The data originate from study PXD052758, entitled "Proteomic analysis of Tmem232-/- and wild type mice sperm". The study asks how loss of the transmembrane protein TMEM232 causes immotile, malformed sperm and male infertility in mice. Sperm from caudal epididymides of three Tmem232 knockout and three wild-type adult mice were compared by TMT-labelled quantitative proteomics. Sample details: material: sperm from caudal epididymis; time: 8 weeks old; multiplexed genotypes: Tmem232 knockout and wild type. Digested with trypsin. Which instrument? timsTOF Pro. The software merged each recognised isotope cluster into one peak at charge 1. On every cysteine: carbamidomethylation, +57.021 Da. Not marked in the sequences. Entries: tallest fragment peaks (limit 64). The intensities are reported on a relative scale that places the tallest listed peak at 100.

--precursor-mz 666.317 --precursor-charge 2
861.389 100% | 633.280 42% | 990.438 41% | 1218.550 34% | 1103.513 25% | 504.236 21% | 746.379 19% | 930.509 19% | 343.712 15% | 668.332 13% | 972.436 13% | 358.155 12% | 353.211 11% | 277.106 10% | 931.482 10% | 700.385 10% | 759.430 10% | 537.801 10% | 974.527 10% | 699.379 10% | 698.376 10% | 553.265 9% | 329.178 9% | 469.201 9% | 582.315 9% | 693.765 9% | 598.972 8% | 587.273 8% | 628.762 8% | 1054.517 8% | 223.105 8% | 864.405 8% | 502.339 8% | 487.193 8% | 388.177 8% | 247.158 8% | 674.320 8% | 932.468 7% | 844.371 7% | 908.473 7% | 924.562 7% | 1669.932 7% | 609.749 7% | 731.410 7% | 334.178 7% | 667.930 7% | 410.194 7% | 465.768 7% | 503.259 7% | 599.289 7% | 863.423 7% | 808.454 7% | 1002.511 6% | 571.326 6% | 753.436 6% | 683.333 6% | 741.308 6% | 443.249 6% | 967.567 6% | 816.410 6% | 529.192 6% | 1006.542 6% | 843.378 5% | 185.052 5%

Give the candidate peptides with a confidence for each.
1. LDLEDLEEEAR (almost certain, 99%)

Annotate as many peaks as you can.
861.389 (y7) | 633.280 (y5) | 990.438 (y8) | 1218.550 (y10) | 1103.513 (y9) | 504.236 (y4) | 972.436 (y8-H2O) | 358.155 (DLE internal) | 844.371 (y7-NH3) | 843.378 (y7-H2O)

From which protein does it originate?
PWWP domain-containing DNA repair factor 3B (Pwwp3b, Q4VA55), residues 326 to 336.